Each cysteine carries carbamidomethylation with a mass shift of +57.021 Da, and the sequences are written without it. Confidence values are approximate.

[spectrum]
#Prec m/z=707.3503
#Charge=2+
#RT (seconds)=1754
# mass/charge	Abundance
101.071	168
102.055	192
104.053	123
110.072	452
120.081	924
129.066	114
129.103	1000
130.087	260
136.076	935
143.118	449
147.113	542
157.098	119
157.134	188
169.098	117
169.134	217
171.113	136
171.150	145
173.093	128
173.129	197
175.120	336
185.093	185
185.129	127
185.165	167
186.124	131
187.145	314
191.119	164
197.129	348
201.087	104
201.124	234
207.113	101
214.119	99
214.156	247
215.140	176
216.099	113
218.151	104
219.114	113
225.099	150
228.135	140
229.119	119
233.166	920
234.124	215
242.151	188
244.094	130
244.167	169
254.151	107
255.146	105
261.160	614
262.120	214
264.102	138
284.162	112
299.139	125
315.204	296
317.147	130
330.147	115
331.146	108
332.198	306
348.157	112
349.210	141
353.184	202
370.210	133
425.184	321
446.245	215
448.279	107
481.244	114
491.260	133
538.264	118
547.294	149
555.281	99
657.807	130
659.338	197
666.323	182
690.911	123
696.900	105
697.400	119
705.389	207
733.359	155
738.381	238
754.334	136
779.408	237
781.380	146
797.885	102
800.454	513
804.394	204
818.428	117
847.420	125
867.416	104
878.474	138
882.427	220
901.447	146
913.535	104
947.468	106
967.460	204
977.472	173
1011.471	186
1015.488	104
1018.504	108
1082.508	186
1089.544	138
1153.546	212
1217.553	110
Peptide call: LFAAETAM[Oxidation]DVTTK
P(correct): 99%
Precursor error: +0.2 ppm; Bond coverage: 8 of 12
Matched peaks: 147.113 y1; 349.210 y3; 448.279 y4; 781.380 y7; 882.427 y8; 1011.471 y9; 1082.508 y10; 1153.546 y11; 261.160 b2; 332.198 b3; 129.103 y1-H2O; 130.087 y1-NH3; 818.428 y8-CH4SO; 947.468 y9-CH4SO; 1018.504 y10-CH4SO; 1089.544 y11-CH4SO; 233.166 a2; 102.055 Imm-E; 104.053 Imm-M; 120.081 Imm-F
Apparently also in the isolation window: VPSYYAADTPAMK (2+), giving 197.129 b2; 284.162 b3; 446.245 y4; 547.294 y5; 733.359 y7; 804.394 y8; 967.460 y9; 1217.553 y11

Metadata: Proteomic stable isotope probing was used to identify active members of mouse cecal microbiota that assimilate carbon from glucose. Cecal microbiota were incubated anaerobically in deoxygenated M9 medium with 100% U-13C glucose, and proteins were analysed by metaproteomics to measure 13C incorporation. The proteins had been digested by trypsin. Instrument used: Orbitrap Fusion Lumos. Fragmentation used: HCD.